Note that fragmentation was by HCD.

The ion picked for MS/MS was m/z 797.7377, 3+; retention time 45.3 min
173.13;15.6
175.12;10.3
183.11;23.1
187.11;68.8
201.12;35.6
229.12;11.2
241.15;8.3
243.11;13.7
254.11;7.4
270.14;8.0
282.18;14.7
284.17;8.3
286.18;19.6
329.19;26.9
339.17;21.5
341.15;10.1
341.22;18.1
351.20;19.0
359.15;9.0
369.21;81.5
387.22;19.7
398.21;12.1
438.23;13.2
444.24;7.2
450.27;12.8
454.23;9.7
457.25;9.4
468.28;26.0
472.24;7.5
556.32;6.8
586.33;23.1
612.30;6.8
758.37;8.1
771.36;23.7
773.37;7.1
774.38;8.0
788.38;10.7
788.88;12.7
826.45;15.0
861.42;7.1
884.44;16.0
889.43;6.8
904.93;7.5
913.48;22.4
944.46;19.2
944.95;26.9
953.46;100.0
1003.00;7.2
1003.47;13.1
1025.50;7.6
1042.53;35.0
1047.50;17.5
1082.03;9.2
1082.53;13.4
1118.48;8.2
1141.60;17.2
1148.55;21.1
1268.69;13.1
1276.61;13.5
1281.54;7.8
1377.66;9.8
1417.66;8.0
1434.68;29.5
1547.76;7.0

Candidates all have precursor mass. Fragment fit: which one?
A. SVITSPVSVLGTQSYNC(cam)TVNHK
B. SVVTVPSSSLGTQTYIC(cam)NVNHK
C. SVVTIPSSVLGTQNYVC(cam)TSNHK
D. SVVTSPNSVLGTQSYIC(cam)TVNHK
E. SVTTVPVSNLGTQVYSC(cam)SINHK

It is B, SVVTVPSSSLGTQTYIC(cam)NVNHK.

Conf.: confident, 99%
Fragment assignments:
284.17: y2
398.21: y3
771.36: y6
884.44: y7
1047.50: y8
1148.55: y9
1276.61: y10
1377.66: y11
1434.68: y12
1547.76: y13
774.38: y13++
861.42: y15++
904.93: y16++
953.46: y17++
1003.00: y18++
187.11: b2
286.18: b3
387.22: b4
1417.66: y12-NH3
944.46: y17-H2O++
944.95: y17-NH3++
369.21: b4-H2O
468.28: b5-H2O
173.13: internal-VT-CO
183.11: internal-VT-H2O
201.12: internal-VT
359.15: internal-PSSS
472.24: internal-PSSSL